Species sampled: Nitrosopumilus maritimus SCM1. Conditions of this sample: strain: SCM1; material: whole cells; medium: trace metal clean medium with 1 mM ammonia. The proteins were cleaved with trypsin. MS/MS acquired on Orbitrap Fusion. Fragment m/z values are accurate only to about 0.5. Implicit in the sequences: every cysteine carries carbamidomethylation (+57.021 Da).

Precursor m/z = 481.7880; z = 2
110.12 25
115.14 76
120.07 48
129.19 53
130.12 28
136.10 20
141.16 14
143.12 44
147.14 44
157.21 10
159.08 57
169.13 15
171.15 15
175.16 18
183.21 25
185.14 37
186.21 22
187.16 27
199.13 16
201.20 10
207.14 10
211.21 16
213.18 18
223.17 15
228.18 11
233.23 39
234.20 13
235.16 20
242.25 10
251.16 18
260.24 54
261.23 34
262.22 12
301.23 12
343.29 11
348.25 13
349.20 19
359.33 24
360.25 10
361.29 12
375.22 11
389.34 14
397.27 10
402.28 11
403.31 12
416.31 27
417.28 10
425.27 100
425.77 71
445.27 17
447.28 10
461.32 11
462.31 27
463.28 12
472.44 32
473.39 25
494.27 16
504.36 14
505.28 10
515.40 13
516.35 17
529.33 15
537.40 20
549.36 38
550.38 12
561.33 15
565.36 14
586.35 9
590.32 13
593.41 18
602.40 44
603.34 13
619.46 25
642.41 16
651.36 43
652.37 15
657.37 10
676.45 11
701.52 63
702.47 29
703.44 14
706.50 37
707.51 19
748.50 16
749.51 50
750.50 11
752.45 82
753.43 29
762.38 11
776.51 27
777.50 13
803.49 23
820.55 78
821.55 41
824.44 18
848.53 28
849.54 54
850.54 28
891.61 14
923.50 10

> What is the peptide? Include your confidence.
AANSFLVLK, probability 0.99

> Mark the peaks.
m/z 115.14: a2
m/z 120.07: immonium F
m/z 129.19: y1-H2O
m/z 143.12: b2
m/z 147.14: y1
m/z 242.25: y2-H2O
m/z 260.24: y2
m/z 359.33: y3
m/z 472.44: y4
m/z 586.35: b6-H2O
m/z 619.46: y5
m/z 706.50: y6
m/z 707.51: y6 iso1
m/z 803.49: y7-NH3
m/z 820.55: y7
m/z 821.55: y7 iso1
m/z 891.61: y8

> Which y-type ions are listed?
y1, y2, y3, y4, y5, y6, y7 and y8.